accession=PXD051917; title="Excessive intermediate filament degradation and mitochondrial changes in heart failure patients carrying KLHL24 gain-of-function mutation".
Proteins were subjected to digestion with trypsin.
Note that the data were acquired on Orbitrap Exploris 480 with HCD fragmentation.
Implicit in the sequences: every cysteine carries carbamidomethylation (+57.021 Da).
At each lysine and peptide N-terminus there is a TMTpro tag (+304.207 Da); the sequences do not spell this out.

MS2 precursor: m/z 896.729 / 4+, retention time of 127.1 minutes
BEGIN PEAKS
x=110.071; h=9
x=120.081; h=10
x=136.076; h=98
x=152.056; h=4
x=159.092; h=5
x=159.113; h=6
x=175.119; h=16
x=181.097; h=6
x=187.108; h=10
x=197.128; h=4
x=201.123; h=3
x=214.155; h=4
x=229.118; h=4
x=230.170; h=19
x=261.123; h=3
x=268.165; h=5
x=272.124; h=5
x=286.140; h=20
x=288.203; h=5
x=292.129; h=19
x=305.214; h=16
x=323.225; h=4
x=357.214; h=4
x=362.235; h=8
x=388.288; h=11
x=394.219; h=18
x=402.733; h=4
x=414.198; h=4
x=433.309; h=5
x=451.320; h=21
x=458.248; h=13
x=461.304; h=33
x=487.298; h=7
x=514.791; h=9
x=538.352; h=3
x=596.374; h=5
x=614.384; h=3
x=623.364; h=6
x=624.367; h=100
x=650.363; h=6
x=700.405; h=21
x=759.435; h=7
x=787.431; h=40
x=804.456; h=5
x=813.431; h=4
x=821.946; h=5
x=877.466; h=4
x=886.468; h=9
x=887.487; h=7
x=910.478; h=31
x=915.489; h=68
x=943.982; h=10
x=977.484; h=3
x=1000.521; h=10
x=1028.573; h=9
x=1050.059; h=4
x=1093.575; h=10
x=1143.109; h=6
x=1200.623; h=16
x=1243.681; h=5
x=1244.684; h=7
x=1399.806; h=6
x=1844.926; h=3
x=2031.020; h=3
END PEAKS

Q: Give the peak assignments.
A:
y1 175.119
y2 288.203
y4 487.298
y5 650.363
y6 813.431
y7 910.478
y9 1399.806
y9(2+) 700.405
y11(2+) 821.946
y12(2+) 886.468
y13(2+) 943.982
y14(2+) 1000.521
y15(2+) 1050.059
y16(2+) 1093.575
y17(2+) 1143.109
b1 362.235
b2 461.304
b3 624.367
b4 787.431
b5 915.489
b6 1028.573
b8 1200.623
y12-H2O(2+) 877.466
a2 433.309
a3 596.374
a4 759.435
int. VS-CO 159.113
int. VS 187.108
int. ID-CO 201.123
int. ID 229.118
int. PY 261.123
int. GDV 272.124
int. IGD 286.140
int. YQ 292.129
int. QIGD 414.198
Imm-Y 136.076
cleaved tag 305.214

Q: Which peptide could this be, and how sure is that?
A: {"GVYYQIGDVVSVIDEQDGKPYYAQIR": "firm"}

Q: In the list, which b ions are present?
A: b1, b2, b3, b4, b5, b6 and b8.

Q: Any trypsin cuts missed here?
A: No.